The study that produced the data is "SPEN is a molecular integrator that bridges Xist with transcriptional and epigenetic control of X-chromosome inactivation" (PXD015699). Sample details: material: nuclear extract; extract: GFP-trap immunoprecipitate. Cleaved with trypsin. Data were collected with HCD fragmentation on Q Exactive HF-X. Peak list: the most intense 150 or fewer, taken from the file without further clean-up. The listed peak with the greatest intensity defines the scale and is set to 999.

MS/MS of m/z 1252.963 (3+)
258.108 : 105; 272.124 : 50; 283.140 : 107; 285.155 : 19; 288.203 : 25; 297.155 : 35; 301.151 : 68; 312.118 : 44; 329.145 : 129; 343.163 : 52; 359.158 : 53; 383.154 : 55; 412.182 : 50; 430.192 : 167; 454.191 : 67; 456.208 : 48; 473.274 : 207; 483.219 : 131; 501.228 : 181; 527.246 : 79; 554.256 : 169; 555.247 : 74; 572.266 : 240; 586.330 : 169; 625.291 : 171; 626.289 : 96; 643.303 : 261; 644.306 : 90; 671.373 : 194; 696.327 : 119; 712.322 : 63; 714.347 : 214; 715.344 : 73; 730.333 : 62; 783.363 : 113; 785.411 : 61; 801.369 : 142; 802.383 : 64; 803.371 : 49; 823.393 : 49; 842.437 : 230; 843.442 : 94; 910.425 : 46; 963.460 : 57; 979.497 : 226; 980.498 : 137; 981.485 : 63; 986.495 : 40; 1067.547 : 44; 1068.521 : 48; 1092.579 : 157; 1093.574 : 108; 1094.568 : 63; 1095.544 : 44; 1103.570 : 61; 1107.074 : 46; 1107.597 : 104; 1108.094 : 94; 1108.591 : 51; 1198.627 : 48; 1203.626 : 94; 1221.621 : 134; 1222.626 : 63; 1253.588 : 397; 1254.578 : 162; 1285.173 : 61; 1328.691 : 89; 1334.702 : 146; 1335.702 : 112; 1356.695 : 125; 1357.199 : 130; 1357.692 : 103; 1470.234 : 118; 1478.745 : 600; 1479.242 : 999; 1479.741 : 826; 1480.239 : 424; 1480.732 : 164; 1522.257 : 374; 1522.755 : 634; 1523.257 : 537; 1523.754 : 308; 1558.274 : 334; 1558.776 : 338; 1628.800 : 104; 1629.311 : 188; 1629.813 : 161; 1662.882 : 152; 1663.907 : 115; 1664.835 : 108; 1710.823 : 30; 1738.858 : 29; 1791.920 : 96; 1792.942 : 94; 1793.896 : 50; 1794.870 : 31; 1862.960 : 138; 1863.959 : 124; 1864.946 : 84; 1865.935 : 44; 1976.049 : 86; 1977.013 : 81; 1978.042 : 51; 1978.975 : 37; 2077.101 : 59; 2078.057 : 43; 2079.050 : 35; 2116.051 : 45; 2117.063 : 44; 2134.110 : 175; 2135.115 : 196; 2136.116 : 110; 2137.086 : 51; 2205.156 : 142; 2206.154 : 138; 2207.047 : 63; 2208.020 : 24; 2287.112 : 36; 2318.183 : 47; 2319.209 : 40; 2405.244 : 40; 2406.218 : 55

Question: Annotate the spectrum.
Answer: int. QE 258.108; int. EAA 272.124; b3-H2O 283.140; int. AAAA 285.155; b3 301.151; int. QEA 329.145; int. EAAA 343.163; int. TQE 359.158; b4-H2O 412.182; b4 430.192; y5 473.274; b5-H2O 483.219; b5 501.228; b6-H2O 554.256; b6-NH3 555.247; b6 572.266; b7-H2O 625.291; b7-H2O M+1 626.289; b7 643.303; b7 M+1 644.306; y7 671.373; b8-H2O 696.327; b8 714.347; b8 M+1 715.344; b9-H2O 783.363; y8 785.411; b9 801.369; y9 842.437; y9 M+1 843.442; y10 979.497; y10 M+1 980.498; y21^2 1067.547; y11 1092.579; y11 M+1 1093.574; y11 M+2 1094.568; y12-H2O 1203.626; y12 1221.621; y12 M+1 1222.626; y13 1334.702; y13 M+1 1335.702; y27^2 1356.695; y27^2 M+1 1357.199; y27^2 M+2 1357.692; y29-NH3^2 1470.234; y29^2 1478.745; y29^2 M+1 1479.242; y29^2 M+2 1479.741; y29^2 M+3 1480.239; y30^2 1522.257; y30^2 M+1 1522.755; y30^2 M+2 1523.257; y30^2 M+3 1523.754; y16 1662.882; y17 1791.920; y18 1862.960; y18 M+1 1863.959; y19 1976.049; y20 2077.101; y21 2134.110; y21 M+1 2135.115; y21 M+2 2136.116; y22 2205.156; y22 M+1 2206.154; y24 2405.244

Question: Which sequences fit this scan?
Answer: ATQEAAAASPFGSYSLAGTLAESQILELHGNPTPTGAK
Estimated confidence: 0.99